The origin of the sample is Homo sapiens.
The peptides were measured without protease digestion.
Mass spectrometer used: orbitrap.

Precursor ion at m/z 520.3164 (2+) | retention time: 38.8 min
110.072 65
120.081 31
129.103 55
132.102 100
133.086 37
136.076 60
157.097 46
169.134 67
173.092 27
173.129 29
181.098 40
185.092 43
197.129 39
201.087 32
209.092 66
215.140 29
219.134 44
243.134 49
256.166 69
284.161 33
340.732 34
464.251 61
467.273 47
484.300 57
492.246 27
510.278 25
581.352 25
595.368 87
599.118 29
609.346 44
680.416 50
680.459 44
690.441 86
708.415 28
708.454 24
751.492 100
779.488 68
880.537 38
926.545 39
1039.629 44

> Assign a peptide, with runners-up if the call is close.
RPVNKLAEL, 99%

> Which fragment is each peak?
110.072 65 ?
120.081 31 ?
129.103 55 ?
132.102 100 y1
133.086 37 ?
136.076 60 ?
157.097 46 ?
169.134 67 ?
173.092 27 ?
173.129 29 ?
181.098 40 ?
185.092 43 ?
197.129 39 ?
201.087 32 ?
209.092 66 ?
215.140 29 ?
219.134 44 ?
243.134 49 y2-H2O
256.166 69 ?
284.161 33 ?
340.732 34 ?
464.251 61 ?
467.273 47 b4
484.300 57 ?
492.246 27 ?
510.278 25 ?
581.352 25 ?
595.368 87 b5
599.118 29 ?
609.346 44 ?
680.416 50 ?
680.459 44 a6
690.441 86 b6-H2O
708.415 28 ?
708.454 24 b6
751.492 100 a7
779.488 68 b7
880.537 38 ?
926.545 39 ?
1039.629 44 parent

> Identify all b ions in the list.
b4, b5, b6 and b7.

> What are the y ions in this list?
y1.

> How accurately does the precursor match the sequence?
That is an error of -0.3 ppm, since the calculated m/z is 520.3166.